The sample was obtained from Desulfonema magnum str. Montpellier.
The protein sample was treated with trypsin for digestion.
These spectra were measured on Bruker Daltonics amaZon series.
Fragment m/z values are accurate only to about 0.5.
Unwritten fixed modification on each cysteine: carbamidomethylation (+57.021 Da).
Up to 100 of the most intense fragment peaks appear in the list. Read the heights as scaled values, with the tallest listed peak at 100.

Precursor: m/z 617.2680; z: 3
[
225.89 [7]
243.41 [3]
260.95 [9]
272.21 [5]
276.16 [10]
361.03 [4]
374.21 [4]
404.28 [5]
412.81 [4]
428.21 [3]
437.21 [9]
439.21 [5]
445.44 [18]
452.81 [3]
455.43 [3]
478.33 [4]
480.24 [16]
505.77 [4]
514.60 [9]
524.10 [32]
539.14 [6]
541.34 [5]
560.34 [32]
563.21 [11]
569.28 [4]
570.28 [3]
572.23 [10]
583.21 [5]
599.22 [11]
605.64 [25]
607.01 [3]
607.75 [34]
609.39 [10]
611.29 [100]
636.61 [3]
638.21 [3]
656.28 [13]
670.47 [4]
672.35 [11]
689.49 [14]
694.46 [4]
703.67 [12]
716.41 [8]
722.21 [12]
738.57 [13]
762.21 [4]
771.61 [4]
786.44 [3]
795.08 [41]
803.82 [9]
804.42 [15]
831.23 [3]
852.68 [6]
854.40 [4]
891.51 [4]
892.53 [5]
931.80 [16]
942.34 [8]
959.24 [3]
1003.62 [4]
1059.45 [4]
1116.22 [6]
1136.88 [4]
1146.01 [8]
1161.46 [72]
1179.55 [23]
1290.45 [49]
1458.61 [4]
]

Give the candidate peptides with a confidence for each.
  SGVAHFACESDEDAINK [99%]

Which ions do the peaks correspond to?
mz,ion
611.29,parent-H2O³⁺
1161.46,b11
1290.45,b12
795.08,b15²⁺ or y14-H2O²⁺
560.34,y5
524.10,b10²⁺
445.44,y4
480.24,b9²⁺
804.42,y7
689.49,y6
703.67,b13²⁺
599.22,b6
672.35,y6-NH3
572.23,b11-H2O²⁺
437.21,y8-H2O²⁺
803.82,y14²⁺
260.95,y2
852.68,b16²⁺
670.47,b7
374.21,y3
694.46,b13-H2O²⁺
891.51,y8
1458.61,b14-H2O
428.21,y4-NH3
959.24,b9

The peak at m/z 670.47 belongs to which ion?
The peak at m/z 670.47 is b7: the first 7 residues (SGVAHFA), charge 1+.